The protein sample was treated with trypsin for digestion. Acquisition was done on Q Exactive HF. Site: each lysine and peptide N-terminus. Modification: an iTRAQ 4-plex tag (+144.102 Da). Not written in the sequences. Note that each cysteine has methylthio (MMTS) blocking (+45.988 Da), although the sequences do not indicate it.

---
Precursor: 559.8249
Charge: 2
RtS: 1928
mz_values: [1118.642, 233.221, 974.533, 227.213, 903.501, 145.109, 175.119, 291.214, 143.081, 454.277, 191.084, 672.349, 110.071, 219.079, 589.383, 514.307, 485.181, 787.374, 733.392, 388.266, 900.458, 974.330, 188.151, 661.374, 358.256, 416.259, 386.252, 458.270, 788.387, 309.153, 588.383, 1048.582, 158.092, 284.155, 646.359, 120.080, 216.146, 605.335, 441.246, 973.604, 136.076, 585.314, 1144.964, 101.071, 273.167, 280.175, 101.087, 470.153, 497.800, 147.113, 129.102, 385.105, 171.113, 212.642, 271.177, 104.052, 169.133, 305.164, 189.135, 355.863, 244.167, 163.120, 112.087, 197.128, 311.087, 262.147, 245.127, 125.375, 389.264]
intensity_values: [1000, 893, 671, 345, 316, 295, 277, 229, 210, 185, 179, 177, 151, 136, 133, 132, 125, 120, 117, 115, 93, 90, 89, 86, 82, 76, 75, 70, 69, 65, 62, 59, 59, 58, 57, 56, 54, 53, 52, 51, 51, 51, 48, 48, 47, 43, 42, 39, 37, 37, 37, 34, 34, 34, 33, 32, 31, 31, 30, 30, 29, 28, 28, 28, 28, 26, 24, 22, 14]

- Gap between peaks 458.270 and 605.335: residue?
  The two peaks differ by 147.065; this matches phenylalanine (F), residue mass 147.068.

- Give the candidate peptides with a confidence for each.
  1) AGLQFPVSR (99%)

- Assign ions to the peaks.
  175.119 = y1 +R; 262.147 = y2 +S; 458.270 = y4 +PV; 605.335 = y5 +F; 733.392 = y6 +Q; 903.501 = y8 +GL; 216.146 = b1 +A; 273.167 = b2 +G; 386.252 = b3 +L; 514.307 = b4 +Q; 661.374 = b5 +F; 158.092 = y1-NH3; 245.127 = y2-NH3; 441.246 = y4-NH3; 188.151 = a1; 358.256 = a3; 1118.642 = p; 101.071 = Imm-Q; 112.087 = Imm-R-NH3; 120.080 = Imm-F; 145.109 = cleaved tag

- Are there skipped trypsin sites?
  None were missed.

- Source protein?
  Histone H2A (TRITD_6Av1G037160, A0A9R1AXC7, Triticum turgidum), residues 35 to 43 (other genes whose proteins hold it: 7).